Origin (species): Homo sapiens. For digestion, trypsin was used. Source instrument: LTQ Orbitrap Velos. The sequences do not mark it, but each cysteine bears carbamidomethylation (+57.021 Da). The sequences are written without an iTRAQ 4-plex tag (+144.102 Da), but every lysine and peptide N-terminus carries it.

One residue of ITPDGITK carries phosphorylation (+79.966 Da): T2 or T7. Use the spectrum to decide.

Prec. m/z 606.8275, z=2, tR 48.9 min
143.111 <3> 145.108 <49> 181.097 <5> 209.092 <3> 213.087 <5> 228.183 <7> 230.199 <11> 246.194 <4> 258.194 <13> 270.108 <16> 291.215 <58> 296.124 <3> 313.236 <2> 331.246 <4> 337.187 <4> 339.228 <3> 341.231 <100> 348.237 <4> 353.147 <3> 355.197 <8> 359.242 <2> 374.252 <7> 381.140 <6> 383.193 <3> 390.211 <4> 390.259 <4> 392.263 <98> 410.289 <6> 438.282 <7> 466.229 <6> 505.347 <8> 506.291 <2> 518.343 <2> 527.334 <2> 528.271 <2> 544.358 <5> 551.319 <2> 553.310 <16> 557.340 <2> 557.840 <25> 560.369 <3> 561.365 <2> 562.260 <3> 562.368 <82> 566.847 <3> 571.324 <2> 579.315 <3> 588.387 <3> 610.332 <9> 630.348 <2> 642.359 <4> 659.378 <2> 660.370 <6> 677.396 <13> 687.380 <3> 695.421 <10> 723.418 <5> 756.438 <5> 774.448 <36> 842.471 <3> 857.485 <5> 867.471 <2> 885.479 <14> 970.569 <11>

The modification is on T2: IT[+79.9663]PDGITK. There is a fit between y2+ at 392.263, y4+ at 562.368 and y6+ at 774.448 and T2, and none between y2+ at 392.263, y4+ at 562.368 and y6+ at 774.448 and T7.

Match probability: 0.99
Peaks accounted for:
- b2-H3PO4+, 341.231
- y2+, 392.263
- y4+, 562.368
- y1+, 291.215
- tag ion, 145.108
- y6+, 774.448
- precursor-H3PO4++, 557.840
- PDG internal, 270.108
- b4-H3PO4+, 553.310
- b1+, 258.194
- y5+, 677.396
- a1+, 230.199
- b5-H3PO4+, 610.332
- y3+, 505.347
- b3-H3PO4+, 438.282
- y2-H2O+, 374.252
- y5-NH3+, 660.370
- y6-H2O+, 756.438
- PD internal, 213.087
- y7-H3PO4+, 857.485
- y4-H2O+, 544.358
- b6-H3PO4+, 723.418
- PDGI internal, 383.193